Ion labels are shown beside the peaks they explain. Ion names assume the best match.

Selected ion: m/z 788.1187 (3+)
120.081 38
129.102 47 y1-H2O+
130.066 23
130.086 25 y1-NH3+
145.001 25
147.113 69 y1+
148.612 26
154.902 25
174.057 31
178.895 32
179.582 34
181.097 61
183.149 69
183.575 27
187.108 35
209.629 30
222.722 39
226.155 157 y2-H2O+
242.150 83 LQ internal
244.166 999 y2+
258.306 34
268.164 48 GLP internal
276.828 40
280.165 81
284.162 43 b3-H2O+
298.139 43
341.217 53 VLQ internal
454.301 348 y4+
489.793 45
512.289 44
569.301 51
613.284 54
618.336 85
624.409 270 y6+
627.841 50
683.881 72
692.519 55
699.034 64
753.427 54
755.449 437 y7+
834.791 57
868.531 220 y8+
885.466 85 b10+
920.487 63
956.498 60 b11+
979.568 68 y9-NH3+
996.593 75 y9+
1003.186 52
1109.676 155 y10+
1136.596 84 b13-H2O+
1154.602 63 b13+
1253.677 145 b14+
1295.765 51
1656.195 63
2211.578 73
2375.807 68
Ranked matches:
1. LSTGGGLDAIAPTVLQLMGLPIPK	0.90
PTMs: none | Molecular formula: C107H184N26O31S | Precursor error: +0.0 ppm | Matched intensity: 68% | Backbone bonds with an ion: 11 of 23 | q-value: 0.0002 | From protein: 2,3-bisphosphoglycerate-independent phosphoglycerate mutase (gpmI, A0A2K8UH11) | Species: Candidatus Thiodictyon | Order not fixed by the main ion series: L1-I10, P12-T13, G19-L20, P21-I22

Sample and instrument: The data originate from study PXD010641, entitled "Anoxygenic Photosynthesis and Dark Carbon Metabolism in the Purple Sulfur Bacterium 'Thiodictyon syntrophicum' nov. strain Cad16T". Material from Candidatus Thiodictyon syntrophicum str. Cad16 was analysed. Sample details: strain: Cad16T; genome: GCA_002813775.1; material: cells from in situ dialysis bag culture; medium: autotrophic Pfennig's medium II; setting: Lake Cadagno chemocline, in situ. The proteins had been digested by trypsin. How were the spectra acquired? On Q Exactive, using HCD.